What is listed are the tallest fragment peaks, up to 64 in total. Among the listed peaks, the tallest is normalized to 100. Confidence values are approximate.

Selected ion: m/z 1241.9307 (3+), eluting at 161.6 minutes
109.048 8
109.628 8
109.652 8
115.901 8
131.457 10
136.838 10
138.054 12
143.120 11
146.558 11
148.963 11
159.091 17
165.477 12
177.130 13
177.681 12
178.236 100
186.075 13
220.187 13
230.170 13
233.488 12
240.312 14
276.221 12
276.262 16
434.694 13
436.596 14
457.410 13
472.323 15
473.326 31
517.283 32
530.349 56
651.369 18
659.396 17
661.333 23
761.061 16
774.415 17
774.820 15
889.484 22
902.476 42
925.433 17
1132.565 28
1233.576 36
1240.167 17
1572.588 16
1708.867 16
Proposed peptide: (tmt)-ATDGSLQSEDWALNMEIC(cam)DIINETEEGPK(tmt), very likely, 90%
Mods: a TMT 6/10/11-plex tag on the N-terminus, carbamidomethylation on C18 and a TMT 6/10/11-plex tag on K29
Molecular formula: C152[13C]8H253N37[15N]2O58S2
Calculated mass: 3722.7697 Da
Matched intensity: 41%
Cleavages seen: 10 of 28
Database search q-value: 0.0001
Protein match: Target of myb1 membrane trafficking protein (TOM1, A0ABI7Z3R3)
Residues: 20-48
Order not fixed by the main ion series: A1-D3, G4-S5, S8-D10, W11-I21, N22-E23, T24-E25, P28-K29
Labelled peaks:
473.326 → y2
530.349 → y3
659.396 → y4
889.484 → y6
1132.565 → y8
517.283 → b3
661.333 → b5
774.415 → b6
902.476 → b7
1233.576 → b10
159.091 → immonium W
230.170 → intact tag

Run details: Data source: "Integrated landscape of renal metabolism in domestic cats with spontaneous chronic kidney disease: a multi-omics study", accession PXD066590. Sample from Felis catus. Experimental condition: material: kidney cortex. The protease here was trypsin. The instrument used was Orbitrap Fusion Lumos.